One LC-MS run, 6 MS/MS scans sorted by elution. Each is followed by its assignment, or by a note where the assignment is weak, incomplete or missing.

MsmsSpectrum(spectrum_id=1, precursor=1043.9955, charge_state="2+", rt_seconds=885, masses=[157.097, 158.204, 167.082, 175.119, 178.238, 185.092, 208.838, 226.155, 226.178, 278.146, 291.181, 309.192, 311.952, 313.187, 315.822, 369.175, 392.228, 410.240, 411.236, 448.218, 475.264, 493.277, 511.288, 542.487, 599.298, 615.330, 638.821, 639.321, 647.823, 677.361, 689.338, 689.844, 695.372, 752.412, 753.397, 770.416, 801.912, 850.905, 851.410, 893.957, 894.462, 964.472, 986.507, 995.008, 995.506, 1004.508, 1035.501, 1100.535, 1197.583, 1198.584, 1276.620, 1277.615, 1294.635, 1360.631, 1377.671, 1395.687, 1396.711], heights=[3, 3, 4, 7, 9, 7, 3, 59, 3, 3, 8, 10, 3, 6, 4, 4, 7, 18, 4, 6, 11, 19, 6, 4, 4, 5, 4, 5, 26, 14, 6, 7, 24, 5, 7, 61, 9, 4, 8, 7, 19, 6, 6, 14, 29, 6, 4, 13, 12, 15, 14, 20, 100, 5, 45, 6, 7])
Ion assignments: 175.119 -> y1, 448.218 -> y4, 770.416 -> y7, 1100.535 -> y11, 1197.583 -> y12, 599.298 -> y12++, 1294.635 -> y13, 647.823 -> y13++, 850.905 -> y16++, 752.412 -> y7-H2O, 753.397 -> y7-NH3, 1276.620 -> y13-H2O, 1277.615 -> y13-NH3, 638.821 -> y13-H2O++, 1377.671 -> y14-H3PO4, 689.338 -> y14-H3PO4++, 801.912 -> y16-H3PO4++, 893.957 -> y18-H3PO4++, 185.092 -> b2-H2O, 369.175 -> b4-H2O, 695.372 -> b7-H3PO4, 995.008 -> prec-H3PO4++, 226.155 -> int. PK, 313.187 -> int. SPK, 410.240 -> int. PSPK, 639.321 -> y13-H2O++ isotope, 689.844 -> y14-H3PO4++ isotope, 851.410 -> y16++ isotope, 995.506 -> prec-H3PO4++ isotope, 1198.584 -> y12 isotope
Call: TTPSPKT(ph)PPGSGEPPKSGER - fairly confident
Calculated monoisotopic mass: 2085.9732 Da
Observed mass: 2085.976 Da

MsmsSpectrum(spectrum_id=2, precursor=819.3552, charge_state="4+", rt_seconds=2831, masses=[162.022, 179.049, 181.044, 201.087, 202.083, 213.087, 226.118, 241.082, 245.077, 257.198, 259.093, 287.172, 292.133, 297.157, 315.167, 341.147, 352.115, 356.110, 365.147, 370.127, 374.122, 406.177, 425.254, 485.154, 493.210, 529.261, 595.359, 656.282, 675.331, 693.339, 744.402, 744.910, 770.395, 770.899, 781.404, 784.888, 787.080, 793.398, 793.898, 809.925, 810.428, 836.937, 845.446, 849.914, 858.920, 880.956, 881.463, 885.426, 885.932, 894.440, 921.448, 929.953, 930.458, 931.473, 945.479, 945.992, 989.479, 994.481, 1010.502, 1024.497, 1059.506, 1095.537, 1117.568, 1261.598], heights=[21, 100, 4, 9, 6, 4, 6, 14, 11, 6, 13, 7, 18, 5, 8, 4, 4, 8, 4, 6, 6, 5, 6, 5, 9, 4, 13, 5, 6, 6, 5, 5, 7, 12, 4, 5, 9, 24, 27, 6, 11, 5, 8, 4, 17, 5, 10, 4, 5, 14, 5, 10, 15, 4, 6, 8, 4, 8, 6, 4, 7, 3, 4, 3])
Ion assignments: 179.049 -> y1, 292.133 -> y2, 406.177 -> y4, 493.210 -> y5, 656.282 -> y6, 257.198 -> b2, 693.339 -> b6, 989.479 -> b9, 1117.568 -> b10, 793.398 -> b16++, 529.261 -> b16+++, 858.920 -> b17++, 894.440 -> b18++, 929.953 -> b19++, 994.481 -> b20++, 595.359 -> b6-H3PO4, 675.331 -> b6-H2O, 744.402 -> b16-H3PO4++, 784.888 -> b16-NH3++, 809.925 -> b17-H3PO4++, 849.914 -> b17-H2O++, 845.446 -> b18-H3PO4++, 885.426 -> b18-H2O++, 885.932 -> b18-NH3++, 880.956 -> b19-H3PO4++, 921.448 -> b19-NH3++, 945.479 -> b20-H3PO4++, 201.087 -> int. AE, 202.083 -> int. SGG, 213.087 -> int. PD, 226.118 -> int. PQ, 241.082 -> int. EE-H2O, 245.077 -> int. ED, 259.093 -> int. EE, 297.157 -> int. PQA, 315.167 -> int. SGGL, 341.147 -> int. PDGA, 356.110 -> int. EED-H2O, 365.147 -> int. YSGG, 374.122 -> int. EED, 425.254 -> int. PQAK, 744.910 -> b16-H3PO4++ isotope, 793.898 -> b16++ isotope, 810.428 -> b17-H3PO4++ isotope, 881.463 -> b19-H3PO4++ isotope, 930.458 -> b19++ isotope
Call: KKS(ph)PATPQAKPDGAAGMAAEEEEDEYSGGLC(cam) - leaning / KKSPAT(ph)PQAKPDGAAGMAAEEEEDEYSGGLC(cam) - doubtful
Same sequence; the site is what is uncertain.
Observed mass: 3273.392 Da

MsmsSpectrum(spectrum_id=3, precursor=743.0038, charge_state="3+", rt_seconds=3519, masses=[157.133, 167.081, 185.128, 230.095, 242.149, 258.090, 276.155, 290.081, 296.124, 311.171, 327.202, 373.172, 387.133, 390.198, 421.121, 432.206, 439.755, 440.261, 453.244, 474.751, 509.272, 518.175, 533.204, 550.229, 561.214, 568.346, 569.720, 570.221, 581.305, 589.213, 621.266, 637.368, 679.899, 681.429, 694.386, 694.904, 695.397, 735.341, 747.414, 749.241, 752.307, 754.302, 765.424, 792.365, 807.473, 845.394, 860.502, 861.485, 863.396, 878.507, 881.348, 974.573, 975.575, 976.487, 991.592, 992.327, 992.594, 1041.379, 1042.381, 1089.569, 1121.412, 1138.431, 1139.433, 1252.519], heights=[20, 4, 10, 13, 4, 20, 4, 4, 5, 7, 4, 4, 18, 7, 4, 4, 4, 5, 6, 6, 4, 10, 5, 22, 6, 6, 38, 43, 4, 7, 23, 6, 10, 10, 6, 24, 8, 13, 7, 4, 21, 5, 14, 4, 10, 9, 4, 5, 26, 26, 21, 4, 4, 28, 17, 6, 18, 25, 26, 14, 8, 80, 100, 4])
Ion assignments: 276.155 -> y2, 390.198 -> y3, 550.229 -> y4, 621.266 -> y5, 752.307 -> y6, 881.348 -> y7, 1041.379 -> y8, 1138.431 -> y9, 569.720 -> y9++, 185.128 -> b2, 242.149 -> b3, 735.341 -> b7, 863.396 -> b8, 432.206 -> b8++, 976.487 -> b9, 1089.569 -> b10, 373.172 -> y3-NH3, 533.204 -> y4-NH3, 1121.412 -> y9-NH3, 311.171 -> b4-H3PO4, 509.272 -> b6-H3PO4, 637.368 -> b7-H3PO4, 765.424 -> b8-H3PO4, 845.394 -> b8-H2O, 878.507 -> b9-H3PO4, 439.755 -> b9-H3PO4++, 991.592 -> b10-H3PO4, 157.133 -> a2, 230.095 -> int. PC(cam)-CO, 258.090 -> int. PC(cam), 290.081 -> int. C(cam)E, 327.202 -> int. PTK, 387.133 -> int. PC(cam)E, 421.121 -> int. C(cam)EM, 518.175 -> int. PC(cam)EM, 568.346 -> int. PTKQL, 589.213 -> int. PC(cam)EMA, 681.429 -> int. PTKQLL, 749.241 -> int. PC(cam)EMAC(cam), 570.221 -> y9++ isotope, 992.594 -> b10-H3PO4 isotope, 1042.381 -> y8 isotope, 1139.433 -> y9 isotope
Call: ALGS(ph)PTKQLLPC(cam)EMAC(cam)NEK - fairly confident / ALGSPT(ph)KQLLPC(cam)EMAC(cam)NEK - doubtful
Same sequence; the site is what is uncertain.
Calculated monoisotopic mass: 2225.9884 Da
Observed mass: 2225.990 Da

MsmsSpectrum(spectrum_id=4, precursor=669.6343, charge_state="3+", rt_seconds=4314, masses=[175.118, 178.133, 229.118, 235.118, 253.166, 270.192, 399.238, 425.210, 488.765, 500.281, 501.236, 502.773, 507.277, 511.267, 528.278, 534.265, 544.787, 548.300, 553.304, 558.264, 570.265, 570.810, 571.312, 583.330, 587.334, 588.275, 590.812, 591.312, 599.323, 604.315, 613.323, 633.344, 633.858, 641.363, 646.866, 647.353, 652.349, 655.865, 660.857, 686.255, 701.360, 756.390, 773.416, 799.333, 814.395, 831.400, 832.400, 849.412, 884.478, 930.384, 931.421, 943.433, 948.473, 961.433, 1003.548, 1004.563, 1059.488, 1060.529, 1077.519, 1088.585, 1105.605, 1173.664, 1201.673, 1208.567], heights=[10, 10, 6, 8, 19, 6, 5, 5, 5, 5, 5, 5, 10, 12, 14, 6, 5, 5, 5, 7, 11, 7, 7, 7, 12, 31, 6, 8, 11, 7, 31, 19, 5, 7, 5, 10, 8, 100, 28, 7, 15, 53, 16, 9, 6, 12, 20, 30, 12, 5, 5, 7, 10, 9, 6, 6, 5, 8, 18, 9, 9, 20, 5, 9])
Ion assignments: 175.118 -> y1, 686.255 -> y5, 799.333 -> y6, 930.384 -> y7, 235.118 -> b2, 534.265 -> b5, 633.344 -> b6, 849.412 -> b8, 425.210 -> b8++, 948.473 -> b9, 1077.519 -> b10, 1208.567 -> b11, 501.236 -> y4-H3PO4, 588.275 -> y5-H3PO4, 701.360 -> y6-H3PO4, 832.400 -> y7-H3PO4, 961.433 -> y8-H3PO4, 1060.529 -> y9-H3PO4, 831.400 -> b8-H2O
Call: HPEGIVSEVEMLSS(ph)QER - fairly confident / HPEGIVSEVEMLS(ph)SQER - doubtful
Same sequence; the site is what is uncertain.
Calculated monoisotopic mass: 2005.8816 Da
Observed mass: 2005.881 Da

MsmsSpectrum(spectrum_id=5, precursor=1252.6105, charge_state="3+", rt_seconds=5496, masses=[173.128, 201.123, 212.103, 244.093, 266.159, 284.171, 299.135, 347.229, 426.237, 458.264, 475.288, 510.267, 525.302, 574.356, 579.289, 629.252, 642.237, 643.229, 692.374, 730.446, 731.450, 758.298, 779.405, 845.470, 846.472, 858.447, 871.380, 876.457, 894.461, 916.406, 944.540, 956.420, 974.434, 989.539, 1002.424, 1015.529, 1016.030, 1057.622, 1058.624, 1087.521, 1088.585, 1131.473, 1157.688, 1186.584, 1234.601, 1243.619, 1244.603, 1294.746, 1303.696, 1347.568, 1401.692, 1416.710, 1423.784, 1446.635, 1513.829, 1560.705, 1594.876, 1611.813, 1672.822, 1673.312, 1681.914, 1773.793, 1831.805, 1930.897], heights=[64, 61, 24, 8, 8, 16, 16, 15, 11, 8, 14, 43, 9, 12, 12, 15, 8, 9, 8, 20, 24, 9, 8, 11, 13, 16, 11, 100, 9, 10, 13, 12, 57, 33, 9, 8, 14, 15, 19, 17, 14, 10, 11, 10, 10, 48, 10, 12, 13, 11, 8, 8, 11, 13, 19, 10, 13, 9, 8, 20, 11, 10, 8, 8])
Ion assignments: 284.171 -> y2, 510.267 -> y4, 974.434 -> y8, 1087.521 -> y9, 1186.584 -> y10, 1611.813 -> y14, 201.123 -> b2, 525.302 -> b5, 266.159 -> y2-H2O, 579.289 -> y5-H3PO4, 692.374 -> y6-H3PO4, 779.405 -> y7-H3PO4, 876.457 -> y8-H3PO4, 956.420 -> y8-H2O, 989.539 -> y9-H3PO4, 1303.696 -> y12-H3PO4, 1513.829 -> y14-H3PO4, 1672.822 -> y30-H3PO4++, 173.128 -> a2, 212.103 -> int. PN, 244.093 -> int. QD, 299.135 -> int. PNS, 426.237 -> int. QPLS, 629.252 -> int. PNSSQD, 1673.312 -> y30-H3PO4++ isotope
Call: SLLPNSSQDELMEVEKSEQPLSQVLPSLS(ph)PEHK - fairly confident
Calculated monoisotopic mass: 3754.8013 Da
Observed mass: 3754.810 Da

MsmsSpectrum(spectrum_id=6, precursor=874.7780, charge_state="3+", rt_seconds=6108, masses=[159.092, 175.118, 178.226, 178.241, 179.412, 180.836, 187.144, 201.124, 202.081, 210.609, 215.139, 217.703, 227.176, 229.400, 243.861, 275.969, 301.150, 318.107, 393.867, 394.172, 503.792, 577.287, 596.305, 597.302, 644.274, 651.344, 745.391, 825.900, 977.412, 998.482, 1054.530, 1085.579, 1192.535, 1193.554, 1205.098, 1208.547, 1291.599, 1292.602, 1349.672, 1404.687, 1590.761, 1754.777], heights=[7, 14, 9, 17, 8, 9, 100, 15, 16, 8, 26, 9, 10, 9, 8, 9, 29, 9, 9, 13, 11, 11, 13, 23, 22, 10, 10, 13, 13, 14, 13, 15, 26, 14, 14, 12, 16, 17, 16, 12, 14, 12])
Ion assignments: 394.172 -> y3, 644.274 -> y5, 977.412 -> y8, 1192.535 -> y10, 1291.599 -> y11, 1404.687 -> y12, 1590.761 -> y14, 1054.530 -> y18++, 215.139 -> b2, 1085.579 -> b10-H2O, 187.144 -> a2, 201.124 -> int. IS, 202.081 -> int. SN, 227.176 -> int. LL, 301.150 -> int. SNV, 1292.602 -> y11 isotope
Call: TISNVLLQYADIVSKDFASYC(cam)SK - fairly confident
Calculated monoisotopic mass: 2621.3047 Da
Observed mass: 2621.312 Da

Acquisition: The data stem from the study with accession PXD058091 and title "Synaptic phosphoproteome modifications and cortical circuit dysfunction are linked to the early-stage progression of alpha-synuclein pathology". The sample was sourced from Mus musculus. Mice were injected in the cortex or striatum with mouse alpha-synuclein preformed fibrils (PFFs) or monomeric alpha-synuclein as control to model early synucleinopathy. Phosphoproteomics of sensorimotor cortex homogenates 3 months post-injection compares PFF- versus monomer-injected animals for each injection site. Recorded for this sample: strain: C57; material: sensorimotor cortex homogenate; treatment: alpha-synuclein preformed fibrils; time: 3 months post-injection; extract: phosphopeptide enrichment (PolyMAC). The protein sample was treated with trypsin for digestion. Acquired on Orbitrap Fusion Lumos with HCD.